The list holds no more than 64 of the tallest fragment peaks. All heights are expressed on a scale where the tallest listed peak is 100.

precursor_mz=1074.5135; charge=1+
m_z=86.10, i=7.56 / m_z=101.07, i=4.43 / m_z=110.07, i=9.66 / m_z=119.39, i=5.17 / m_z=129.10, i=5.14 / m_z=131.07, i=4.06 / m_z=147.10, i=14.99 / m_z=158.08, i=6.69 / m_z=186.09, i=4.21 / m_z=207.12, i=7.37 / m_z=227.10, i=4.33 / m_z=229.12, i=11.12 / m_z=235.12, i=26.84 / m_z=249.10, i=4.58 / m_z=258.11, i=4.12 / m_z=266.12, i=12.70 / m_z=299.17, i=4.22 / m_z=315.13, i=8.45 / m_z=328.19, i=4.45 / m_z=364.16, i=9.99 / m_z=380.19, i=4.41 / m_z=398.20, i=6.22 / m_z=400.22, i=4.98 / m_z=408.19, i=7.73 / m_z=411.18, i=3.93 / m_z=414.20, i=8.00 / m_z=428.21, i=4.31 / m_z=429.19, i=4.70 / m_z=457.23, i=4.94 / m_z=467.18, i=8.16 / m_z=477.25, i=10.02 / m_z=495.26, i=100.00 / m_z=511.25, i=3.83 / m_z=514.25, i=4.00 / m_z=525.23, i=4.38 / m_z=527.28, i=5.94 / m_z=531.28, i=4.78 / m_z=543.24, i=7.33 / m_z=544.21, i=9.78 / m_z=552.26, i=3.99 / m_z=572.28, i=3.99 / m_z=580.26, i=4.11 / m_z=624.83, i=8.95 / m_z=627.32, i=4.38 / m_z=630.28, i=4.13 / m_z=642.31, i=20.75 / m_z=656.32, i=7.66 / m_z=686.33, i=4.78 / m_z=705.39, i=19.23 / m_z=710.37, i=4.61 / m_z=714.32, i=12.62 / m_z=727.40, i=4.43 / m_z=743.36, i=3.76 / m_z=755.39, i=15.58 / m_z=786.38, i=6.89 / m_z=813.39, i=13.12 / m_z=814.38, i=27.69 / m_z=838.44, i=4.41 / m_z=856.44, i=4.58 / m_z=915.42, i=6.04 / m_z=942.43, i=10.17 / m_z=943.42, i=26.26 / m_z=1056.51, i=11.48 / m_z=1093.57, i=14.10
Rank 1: [Gln->pyro-Glu]-QEEPLPHEL
Confidence: 99%
PTMs: cyclisation to pyroglutamate on the N-terminus | Molecular formula: C48H71N11O17 | Mass error: +3.1 ppm | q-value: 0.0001 | Source protein: Germinal-center associated nuclear protein (MCM3AP, O60318) | Protein positions: 683-691 | Taxon: Homo sapiens | Neutral mass: 1073.506 Da | Order taken from the database: Q1-E3
Explained peaks:
  398.20 y3
  495.26 y4
  705.39 y6
  467.18 b4
  580.26 b5
  814.38 b7
  943.42 b8
  380.19 y3-H2O
  477.25 y4-H2O
  552.26 a5
  786.38 a7
  915.42 a8
  364.16 int PHE
  86.10 L/I immonium
  101.07 Q immonium
  110.07 H immonium

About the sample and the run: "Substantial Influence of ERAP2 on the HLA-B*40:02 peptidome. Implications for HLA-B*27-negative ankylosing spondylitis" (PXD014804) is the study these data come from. The origin of the sample is Homo sapiens. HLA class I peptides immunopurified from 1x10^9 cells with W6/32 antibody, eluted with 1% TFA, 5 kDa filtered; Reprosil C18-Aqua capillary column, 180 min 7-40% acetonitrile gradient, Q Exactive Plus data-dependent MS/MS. The sample: strain: HMy2.C1R transfected with HLA-B*40:02; material: B lymphoblastoid cells; extract: HLA class I-bound peptides (W6/32 immunoaffinity, acid elution). No protease was added before measurement. Fragmentation by HCD.